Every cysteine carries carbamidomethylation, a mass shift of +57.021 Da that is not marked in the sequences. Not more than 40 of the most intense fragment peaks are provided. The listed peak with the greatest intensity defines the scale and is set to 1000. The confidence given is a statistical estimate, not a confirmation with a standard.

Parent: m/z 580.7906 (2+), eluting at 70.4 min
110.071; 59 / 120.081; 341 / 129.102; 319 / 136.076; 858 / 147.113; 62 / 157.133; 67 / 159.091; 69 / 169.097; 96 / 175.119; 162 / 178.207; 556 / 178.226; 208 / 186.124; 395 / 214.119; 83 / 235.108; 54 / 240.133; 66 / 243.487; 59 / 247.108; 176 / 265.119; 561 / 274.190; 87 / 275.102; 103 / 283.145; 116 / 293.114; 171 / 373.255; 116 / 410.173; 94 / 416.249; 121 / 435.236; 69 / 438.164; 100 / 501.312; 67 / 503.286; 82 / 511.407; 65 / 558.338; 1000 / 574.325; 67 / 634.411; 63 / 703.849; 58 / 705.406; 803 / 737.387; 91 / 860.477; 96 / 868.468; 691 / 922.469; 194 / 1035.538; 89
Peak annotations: {"175.119": "y1", "274.190": "y2", "373.255": "y3", "501.312": "y4", "558.338": "y5", "705.406": "y6", "868.468": "y7", "293.114": "b2", "275.102": "b2-H2O", "438.164": "b3-H2O", "265.119": "a2", "120.081": "F immonium", "136.076": "Y immonium"}
Best candidate: EYYFGQVVR, probability 0.99
Modifications: none; Theoretical neutral mass: 1159.5662 Da; Precursor error: +0.4 ppm; Share of listed intensity explained: 59%; Observed mass: 1159.567 Da
Apparently also in the isolation window: NVNFQKAINEKLGQYASPTAK [z=4] - y1 147.113, b2 214.119, y4 416.249, y5 503.286, y6 574.325, y7 737.387, y9 922.469

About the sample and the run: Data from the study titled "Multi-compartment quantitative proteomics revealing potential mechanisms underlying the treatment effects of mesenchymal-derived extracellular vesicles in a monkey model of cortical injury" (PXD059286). The material is from Macaca mulatta. Recorded for this sample: material: depleted plasma; health: cortical injury of primary motor cortex; time: 14 days after injury (before second infusion). Digestion of the proteins employed trypsin. Fragmentation: HCD; instrument: Orbitrap Fusion Lumos.